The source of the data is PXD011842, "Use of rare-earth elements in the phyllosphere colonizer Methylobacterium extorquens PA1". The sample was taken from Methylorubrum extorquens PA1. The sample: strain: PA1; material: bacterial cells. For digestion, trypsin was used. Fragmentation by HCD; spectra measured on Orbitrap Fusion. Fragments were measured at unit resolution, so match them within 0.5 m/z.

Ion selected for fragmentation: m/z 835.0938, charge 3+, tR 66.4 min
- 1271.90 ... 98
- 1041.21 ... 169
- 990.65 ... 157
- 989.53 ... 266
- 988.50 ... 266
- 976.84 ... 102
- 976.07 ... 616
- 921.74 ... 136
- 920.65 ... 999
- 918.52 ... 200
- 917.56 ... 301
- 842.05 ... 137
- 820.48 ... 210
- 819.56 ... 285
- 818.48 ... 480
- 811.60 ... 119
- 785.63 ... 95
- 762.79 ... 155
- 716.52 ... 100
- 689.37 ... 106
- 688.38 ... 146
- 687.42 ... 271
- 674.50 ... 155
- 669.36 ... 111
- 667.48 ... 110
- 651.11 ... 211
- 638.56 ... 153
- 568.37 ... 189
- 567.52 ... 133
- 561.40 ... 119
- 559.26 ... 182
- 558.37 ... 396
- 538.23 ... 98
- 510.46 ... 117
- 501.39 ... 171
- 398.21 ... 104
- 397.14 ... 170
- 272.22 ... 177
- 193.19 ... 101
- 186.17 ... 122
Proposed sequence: GKVIGIDLGTTNSC[+57.0215]VAVMEGTQPR (confidence 90%)
Modified residues: carbamidomethylation on C14
Theoretical neutral mass: 2502.2570 Da
Error: +1.0 ppm
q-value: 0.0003
Protein match: Chaperone protein DnaK (dnaK, A9W6R7)
Protein's organism: Methylorubrum extorquens
Residues the ladder does not order: G1-K2, V3-I6, D7-V15, T21-Q22, P23-R24
What each peak is: b2 (186.17); y2 (272.22); y4 (501.39); y5 (558.37); y5 iso1 (559.26); b6 (568.37); y6-H2O (669.36); y6 (687.42); y6 iso1 (688.38); y7 (818.48); y7 iso1 (819.56); y8 (917.56); y8 iso1 (918.52); y9 (988.50)